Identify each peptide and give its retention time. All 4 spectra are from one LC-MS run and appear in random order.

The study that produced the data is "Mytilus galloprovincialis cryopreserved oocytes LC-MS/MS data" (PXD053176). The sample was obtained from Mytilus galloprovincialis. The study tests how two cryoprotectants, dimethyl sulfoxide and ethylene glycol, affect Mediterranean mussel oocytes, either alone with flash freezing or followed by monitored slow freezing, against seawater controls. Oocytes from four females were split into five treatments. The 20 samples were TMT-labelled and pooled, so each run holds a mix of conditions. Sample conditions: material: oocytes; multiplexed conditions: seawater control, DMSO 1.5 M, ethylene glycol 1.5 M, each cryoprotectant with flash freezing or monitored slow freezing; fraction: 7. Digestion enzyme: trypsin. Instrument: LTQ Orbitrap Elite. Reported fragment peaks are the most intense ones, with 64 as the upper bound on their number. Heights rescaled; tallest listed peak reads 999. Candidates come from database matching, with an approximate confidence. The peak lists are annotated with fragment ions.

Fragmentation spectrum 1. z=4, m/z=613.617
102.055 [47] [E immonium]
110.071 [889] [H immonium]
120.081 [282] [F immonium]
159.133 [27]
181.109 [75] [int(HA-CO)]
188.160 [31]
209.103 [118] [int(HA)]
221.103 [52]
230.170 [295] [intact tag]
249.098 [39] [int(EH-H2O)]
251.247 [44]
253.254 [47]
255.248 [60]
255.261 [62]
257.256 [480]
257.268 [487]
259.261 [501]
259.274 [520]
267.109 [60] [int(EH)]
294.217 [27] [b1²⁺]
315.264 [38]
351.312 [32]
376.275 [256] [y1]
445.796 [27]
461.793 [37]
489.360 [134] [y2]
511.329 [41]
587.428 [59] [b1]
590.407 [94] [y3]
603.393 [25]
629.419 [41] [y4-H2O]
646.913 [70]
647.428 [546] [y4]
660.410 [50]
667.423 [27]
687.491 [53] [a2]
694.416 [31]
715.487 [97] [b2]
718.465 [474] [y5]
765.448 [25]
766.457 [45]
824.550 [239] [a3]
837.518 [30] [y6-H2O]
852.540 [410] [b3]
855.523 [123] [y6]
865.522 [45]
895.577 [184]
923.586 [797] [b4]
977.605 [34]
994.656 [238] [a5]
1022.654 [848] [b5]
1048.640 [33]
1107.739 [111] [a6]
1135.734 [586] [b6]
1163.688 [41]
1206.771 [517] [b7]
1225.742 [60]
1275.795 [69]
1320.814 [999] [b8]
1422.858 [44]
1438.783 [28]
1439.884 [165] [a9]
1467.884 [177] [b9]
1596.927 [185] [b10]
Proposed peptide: (tmt)-K(tmt)QHAVLANFEHAGTLK(tmt) (confidence 99%)
tR = 87.6 min

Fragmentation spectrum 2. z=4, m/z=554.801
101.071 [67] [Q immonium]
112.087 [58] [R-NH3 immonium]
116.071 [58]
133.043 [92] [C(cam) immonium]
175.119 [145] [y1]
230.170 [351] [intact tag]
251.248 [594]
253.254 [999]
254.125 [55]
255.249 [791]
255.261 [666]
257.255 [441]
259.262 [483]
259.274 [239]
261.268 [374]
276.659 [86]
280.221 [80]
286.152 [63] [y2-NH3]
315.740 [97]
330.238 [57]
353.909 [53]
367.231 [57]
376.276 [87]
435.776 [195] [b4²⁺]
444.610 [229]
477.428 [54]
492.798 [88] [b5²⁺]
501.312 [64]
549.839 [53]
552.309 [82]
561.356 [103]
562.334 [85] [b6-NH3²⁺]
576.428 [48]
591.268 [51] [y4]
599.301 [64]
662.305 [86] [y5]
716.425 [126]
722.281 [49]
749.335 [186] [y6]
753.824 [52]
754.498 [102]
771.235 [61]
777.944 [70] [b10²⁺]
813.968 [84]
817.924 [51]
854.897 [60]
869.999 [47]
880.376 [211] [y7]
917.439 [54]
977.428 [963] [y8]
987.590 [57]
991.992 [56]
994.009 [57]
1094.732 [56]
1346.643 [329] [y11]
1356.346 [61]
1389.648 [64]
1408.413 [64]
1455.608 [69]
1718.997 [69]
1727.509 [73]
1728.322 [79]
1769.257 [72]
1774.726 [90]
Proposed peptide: (tmt)-K(tmt)APDNRVPMSAQC(cam)QR (confidence 99%)
tR = 56.7 min

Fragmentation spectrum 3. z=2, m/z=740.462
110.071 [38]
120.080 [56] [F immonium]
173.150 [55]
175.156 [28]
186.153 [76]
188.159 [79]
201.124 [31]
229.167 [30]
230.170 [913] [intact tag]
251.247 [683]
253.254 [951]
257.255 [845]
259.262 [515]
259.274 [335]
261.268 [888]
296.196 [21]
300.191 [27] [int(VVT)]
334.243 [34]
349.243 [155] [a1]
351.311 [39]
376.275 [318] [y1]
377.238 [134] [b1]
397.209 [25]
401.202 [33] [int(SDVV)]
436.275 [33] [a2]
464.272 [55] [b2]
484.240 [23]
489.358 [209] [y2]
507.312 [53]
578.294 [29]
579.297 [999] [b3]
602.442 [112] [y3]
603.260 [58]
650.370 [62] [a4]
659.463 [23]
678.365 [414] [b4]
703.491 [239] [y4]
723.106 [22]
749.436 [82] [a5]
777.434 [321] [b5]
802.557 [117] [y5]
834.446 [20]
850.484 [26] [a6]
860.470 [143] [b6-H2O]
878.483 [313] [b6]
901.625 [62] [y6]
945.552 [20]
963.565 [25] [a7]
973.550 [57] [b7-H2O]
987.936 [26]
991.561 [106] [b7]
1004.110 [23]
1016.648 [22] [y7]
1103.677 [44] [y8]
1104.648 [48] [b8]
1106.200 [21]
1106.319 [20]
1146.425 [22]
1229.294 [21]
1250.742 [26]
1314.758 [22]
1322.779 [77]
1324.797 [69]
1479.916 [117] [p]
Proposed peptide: (tmt)-FSDVVTLIK(tmt) (confidence 99%)
tR = 154.1 min

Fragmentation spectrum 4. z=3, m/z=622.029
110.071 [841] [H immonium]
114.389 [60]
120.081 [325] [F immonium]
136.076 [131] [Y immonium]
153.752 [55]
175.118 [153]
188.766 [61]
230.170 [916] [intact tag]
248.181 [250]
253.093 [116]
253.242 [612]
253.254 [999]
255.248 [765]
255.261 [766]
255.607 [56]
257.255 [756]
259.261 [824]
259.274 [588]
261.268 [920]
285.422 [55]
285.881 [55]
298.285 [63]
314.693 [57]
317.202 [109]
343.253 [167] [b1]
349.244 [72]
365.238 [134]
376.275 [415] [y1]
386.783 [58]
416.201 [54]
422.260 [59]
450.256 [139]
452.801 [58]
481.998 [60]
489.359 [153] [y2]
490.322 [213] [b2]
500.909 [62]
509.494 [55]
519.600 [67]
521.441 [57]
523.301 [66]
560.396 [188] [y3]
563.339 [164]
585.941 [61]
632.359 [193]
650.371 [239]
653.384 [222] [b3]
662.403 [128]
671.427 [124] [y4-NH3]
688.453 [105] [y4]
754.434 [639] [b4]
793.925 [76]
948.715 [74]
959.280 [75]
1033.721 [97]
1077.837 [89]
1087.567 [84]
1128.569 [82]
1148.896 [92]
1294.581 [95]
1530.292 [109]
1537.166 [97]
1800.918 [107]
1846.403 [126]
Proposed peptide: (tmt)-LFYTHDAVQALK(tmt) (confidence 99%)
tR = 119.7 min